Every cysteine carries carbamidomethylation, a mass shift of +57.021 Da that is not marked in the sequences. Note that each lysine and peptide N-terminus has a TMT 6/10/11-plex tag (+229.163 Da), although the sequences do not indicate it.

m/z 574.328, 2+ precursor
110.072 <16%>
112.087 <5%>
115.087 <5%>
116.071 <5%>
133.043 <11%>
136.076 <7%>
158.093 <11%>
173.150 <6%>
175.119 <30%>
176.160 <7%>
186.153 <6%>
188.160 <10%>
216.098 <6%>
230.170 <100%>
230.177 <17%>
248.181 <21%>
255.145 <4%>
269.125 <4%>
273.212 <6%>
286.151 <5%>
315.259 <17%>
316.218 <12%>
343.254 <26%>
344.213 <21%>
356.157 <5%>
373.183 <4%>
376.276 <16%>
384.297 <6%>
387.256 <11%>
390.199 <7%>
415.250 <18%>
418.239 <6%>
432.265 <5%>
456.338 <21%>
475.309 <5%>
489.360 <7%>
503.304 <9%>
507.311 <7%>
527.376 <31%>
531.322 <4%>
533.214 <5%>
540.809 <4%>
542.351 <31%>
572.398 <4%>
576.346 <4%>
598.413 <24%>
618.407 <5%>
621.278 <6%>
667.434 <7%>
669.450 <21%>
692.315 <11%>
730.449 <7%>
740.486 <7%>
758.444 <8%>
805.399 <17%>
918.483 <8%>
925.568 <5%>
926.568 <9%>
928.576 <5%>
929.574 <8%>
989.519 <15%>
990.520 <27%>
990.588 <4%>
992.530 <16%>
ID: LLAACSQR
Match confidence: 0.99
Monoisotopic mass: 1146.6382 Da
Backbone bonds with an ion: 6 of 7
Protein: Rhotekin (RTKN, Q9BST9)
Observed mass: 1146.641 Da
Ions assigned:
- immonium R-NH3, 112.087
- immonium C(cam), 133.043
- y1-NH3, 158.093
- y1, 175.119
- cleaved tag, 230.170
- y2-NH3, 286.151
- a1, 315.259
- b1, 343.254
- y3-NH3, 373.183
- b2, 456.338
- b3, 527.376
- y4-NH3, 533.214
- b4, 598.413
- y5, 621.278
- y6, 692.315
- a5, 730.449
- b5, 758.444
- y7, 805.399

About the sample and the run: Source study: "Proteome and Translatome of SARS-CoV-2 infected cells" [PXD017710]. Sample organism: Homo sapiens. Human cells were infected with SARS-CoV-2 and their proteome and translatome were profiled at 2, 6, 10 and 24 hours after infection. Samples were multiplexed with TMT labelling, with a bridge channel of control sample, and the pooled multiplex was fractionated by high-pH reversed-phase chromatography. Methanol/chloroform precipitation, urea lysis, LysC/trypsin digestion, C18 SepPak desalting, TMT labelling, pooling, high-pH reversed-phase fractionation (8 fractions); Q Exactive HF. The sample: run type: fraction series; material: cells; fraction: 6. Enzyme: trypsin. Acquired on Q Exactive HF with HCD.